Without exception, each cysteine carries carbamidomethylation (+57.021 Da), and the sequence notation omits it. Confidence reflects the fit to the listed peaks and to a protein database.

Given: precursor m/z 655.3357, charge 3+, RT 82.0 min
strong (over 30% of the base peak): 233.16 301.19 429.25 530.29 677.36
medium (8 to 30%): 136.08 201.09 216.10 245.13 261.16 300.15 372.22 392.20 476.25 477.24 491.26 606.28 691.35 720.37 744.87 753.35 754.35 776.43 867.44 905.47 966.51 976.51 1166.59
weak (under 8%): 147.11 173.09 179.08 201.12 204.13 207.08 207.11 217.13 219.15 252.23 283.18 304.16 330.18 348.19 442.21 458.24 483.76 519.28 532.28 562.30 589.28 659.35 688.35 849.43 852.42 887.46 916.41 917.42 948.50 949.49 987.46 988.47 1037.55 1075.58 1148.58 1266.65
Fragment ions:
m/z 147.11: y1
m/z 201.12: internal LS
m/z 204.13: y2
m/z 216.10: internal SQ
m/z 217.13: internal PF-CO
m/z 233.16: a2
m/z 245.13: internal PF
m/z 261.16: b2
m/z 283.18: y3-H2O
m/z 301.19: y3
m/z 330.18: b3-H2O
m/z 348.19: b3
m/z 372.22: y4
m/z 392.20: internal PFF
m/z 429.25: y5
m/z 458.24: b4-H2O
m/z 476.25: b4
m/z 491.26: internal PFFV
m/z 530.29: y6
m/z 562.30: internal PFFVA
m/z 659.35: y7-H2O
m/z 677.36: y7
m/z 720.37: b6
m/z 744.87: y14^2
m/z 776.43: y8
m/z 849.43: b7-H2O
m/z 852.42: y16^2
m/z 867.44: b7
m/z 948.50: b8-H2O
m/z 966.51: b8
m/z 1037.55: b9
Proposed peptides:
* FLSQPFFVAEVFTGAPGK + a sodium ion in place of a proton (+21.982 Da) (site open) [90%]
Source protein: ATP synthase subunit beta (atpD, P26527); Species: Synechocystis sp.; Measured neutral mass: 1962.985 Da

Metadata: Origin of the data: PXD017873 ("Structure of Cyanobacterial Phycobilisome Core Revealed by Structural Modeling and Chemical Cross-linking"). Organism(s): Synechocystis sp. PCC 6803 substr. GT-S. Conditions of this sample: treatment: BS3 chemical cross-linking. Peptides were produced with trypsin as the protease. Instrument | Q Exactive HF.